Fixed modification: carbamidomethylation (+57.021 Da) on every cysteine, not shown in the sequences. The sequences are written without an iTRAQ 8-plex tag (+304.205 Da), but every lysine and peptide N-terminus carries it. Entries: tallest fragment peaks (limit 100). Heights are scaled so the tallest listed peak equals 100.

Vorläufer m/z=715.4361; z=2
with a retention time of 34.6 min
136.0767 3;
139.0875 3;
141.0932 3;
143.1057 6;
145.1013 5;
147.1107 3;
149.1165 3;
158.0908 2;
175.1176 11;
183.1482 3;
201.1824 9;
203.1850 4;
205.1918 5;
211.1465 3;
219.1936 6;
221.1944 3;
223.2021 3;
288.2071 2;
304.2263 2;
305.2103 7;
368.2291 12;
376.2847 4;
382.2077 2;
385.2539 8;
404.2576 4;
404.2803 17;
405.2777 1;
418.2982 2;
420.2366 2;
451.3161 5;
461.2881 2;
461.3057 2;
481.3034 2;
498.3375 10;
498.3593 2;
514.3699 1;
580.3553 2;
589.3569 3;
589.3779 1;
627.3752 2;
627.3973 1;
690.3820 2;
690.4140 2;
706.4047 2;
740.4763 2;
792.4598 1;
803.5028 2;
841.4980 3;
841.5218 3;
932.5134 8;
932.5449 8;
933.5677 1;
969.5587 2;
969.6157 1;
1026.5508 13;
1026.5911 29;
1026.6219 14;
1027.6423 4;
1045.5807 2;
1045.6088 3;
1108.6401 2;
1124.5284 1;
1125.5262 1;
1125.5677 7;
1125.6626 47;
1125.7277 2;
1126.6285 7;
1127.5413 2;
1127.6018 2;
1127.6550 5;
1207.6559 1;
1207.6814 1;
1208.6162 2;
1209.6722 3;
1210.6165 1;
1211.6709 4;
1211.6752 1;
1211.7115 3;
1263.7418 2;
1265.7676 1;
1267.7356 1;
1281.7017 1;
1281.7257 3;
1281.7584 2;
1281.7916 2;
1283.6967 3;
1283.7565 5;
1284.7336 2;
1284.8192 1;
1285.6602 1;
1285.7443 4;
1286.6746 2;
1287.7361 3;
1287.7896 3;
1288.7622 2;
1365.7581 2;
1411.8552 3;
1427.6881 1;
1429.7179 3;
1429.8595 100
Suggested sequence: VGQTLELPLR
Probability: 99%
Lower-ranked matches: nothing close
Modified residues: only the fixed ones
Organism: Felis catus
Order not fixed by the main ion series: none
Fragment ions: 175.1176 y1 | 288.2071 y2 | 385.2539 y3 | 498.3375 y4 | 627.3752 y5 | 740.4763 y6 | 841.5218 y7 | 969.5587 y8 | 1026.5911 y9 | 404.2803 b1 | 461.3057 b2 | 589.3569 b3 | 690.4140 b4 | 803.5028 b5 | 932.5449 b6 | 1045.6088 b7 | 158.0908 y1-NH3 | 368.2291 y3-NH3 | 1125.6626 b8-NH3 | 376.2847 a1 | 1429.8595 precursor | 305.2103 cleaved tag

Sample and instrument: Taxonomy: Felis catus. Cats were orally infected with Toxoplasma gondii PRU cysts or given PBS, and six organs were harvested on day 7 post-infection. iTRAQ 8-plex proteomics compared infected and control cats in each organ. Sample conditions: time: 7 days post-infection. Enzymatic digestion was performed using trypsin. The peptides were measured on TripleTOF 5600.